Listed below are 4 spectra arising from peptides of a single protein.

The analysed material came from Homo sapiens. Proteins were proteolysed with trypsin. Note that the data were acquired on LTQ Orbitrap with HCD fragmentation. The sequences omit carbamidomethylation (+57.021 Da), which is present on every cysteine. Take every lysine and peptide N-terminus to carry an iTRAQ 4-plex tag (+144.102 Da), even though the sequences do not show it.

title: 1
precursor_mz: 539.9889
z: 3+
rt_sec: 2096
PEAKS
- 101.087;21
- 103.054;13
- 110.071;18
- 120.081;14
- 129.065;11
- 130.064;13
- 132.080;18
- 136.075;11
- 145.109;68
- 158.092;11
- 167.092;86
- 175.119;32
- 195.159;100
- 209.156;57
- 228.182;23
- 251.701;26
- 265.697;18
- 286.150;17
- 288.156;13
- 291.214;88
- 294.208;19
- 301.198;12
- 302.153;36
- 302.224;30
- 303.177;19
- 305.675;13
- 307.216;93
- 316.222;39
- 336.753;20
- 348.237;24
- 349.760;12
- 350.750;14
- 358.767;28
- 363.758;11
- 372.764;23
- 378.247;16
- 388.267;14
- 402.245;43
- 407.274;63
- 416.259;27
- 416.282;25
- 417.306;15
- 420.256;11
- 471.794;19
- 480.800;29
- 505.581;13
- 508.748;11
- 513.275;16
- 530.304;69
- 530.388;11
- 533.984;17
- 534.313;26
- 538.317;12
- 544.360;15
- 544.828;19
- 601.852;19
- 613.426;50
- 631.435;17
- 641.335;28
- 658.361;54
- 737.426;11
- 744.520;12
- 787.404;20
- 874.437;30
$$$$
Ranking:
#1 KLTISEQNIQR (confidence 99%)
Interpreted peaks:
b3-18(2+) 307.22
y4 530.30
whole tag 145.11
b5-18(2+) 407.27
b1(2+) 209.16
y5 658.36
b3-18 613.43
b3(2+) 316.22
y1 175.12
y7 874.44
b6(2+) 480.80
y5-17 641.34
y3 416.26
precursor-17(3+) 534.31
b5(2+) 416.28
b4(2+) 372.76
y6 787.40
b8(2+) 601.85
b7(2+) 544.83
y2 303.18
b6-18(2+) 471.79
b2(2+) 265.70
y2-17 286.15
precursor-18(3+) 533.98
b3 631.44
y4-17 513.28
b1 417.31
b4 744.52
b4-18(2+) 363.76
b2 530.39
y1-17 158.09

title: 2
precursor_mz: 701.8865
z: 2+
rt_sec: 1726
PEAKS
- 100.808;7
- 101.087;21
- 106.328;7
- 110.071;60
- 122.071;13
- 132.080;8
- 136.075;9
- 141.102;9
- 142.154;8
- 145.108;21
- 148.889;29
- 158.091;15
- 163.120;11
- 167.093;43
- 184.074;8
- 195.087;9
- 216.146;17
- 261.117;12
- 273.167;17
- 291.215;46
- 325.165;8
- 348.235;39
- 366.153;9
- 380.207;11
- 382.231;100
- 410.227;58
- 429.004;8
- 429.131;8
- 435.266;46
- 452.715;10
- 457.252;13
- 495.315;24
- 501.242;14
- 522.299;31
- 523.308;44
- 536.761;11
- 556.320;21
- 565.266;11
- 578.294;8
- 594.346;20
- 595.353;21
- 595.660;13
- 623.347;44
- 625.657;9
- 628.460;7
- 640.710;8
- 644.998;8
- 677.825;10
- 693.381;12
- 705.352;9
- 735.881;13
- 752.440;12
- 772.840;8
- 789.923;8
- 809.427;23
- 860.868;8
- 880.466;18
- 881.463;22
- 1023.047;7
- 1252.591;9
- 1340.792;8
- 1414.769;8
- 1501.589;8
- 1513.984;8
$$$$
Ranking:
#1 AGHIAWTSSGK (confidence 99%)
Interpreted peaks:
a3 382.23
Imm-H 110.07
b3 410.23
y3 435.27
y1 291.22
b4 523.31
y5 623.35
internal GH-28 167.09
y2 348.24
y4 522.30
a4 495.32
y6 809.43
b7 881.46
whole tag 145.11
b5 594.35
y7 880.47
b2 273.17
b1 216.15
precursor-17(2+) 693.38
internal GH 195.09

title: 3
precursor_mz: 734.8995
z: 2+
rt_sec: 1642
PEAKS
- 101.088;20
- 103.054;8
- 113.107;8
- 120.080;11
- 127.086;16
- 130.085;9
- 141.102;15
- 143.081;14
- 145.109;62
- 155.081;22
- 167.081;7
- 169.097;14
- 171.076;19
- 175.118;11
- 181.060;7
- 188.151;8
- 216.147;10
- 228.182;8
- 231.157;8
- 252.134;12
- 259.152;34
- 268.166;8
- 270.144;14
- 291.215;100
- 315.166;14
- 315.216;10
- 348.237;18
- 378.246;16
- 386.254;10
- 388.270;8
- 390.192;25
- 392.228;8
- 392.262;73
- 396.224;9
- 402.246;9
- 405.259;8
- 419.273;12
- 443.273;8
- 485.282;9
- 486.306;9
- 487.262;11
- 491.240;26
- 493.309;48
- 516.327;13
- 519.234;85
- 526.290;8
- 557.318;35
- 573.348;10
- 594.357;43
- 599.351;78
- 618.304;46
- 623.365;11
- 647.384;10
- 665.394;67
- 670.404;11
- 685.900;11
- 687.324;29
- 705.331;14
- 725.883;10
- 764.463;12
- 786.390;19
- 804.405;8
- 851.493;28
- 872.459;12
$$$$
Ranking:
#1 NMEVSVATTTK (confidence 99%)
Interpreted peaks:
y1 291.22
b3 519.23
y2 392.26
y5 665.39
whole tag 145.11
y3 493.31
b4 618.30
y4 594.36
b1 259.15
b5-18 687.32
y7 851.49
a3 491.24
b2 390.19
b6-18 786.39
b5 705.33
y6 764.46
y5-18 647.38
a1 231.16
b6 804.41

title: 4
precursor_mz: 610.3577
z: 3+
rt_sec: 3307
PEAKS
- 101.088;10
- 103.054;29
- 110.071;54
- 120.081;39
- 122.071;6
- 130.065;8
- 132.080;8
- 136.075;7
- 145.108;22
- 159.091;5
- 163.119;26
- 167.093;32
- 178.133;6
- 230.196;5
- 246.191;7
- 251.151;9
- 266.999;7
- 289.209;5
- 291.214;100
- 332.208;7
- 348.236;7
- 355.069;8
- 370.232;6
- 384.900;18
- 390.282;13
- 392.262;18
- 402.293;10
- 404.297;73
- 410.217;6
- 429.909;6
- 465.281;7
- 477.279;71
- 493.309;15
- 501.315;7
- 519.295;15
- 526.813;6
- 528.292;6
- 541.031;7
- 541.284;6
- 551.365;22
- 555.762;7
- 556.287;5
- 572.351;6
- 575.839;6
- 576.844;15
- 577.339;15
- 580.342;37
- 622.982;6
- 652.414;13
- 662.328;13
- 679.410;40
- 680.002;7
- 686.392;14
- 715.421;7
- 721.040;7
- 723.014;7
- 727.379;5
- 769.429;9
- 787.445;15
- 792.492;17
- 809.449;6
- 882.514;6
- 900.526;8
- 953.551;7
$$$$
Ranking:
#1 LLSGGNTLHLVSTTK (confidence 99%)
Interpreted peaks:
y1 291.21
Imm-H 110.07
y5 679.41
y4 580.34
whole tag 145.11
y2 392.26
y6 792.49
b9(2+) 519.30
y3 493.31
b7 787.45
b6 686.39
b7-18 769.43
b8 900.53
y7(2+) 465.28
b8-18 882.51
b10(2+) 575.84
b5 572.35
a1 230.20

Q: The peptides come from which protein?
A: Apolipoprotein B-100 (APOB, P04114).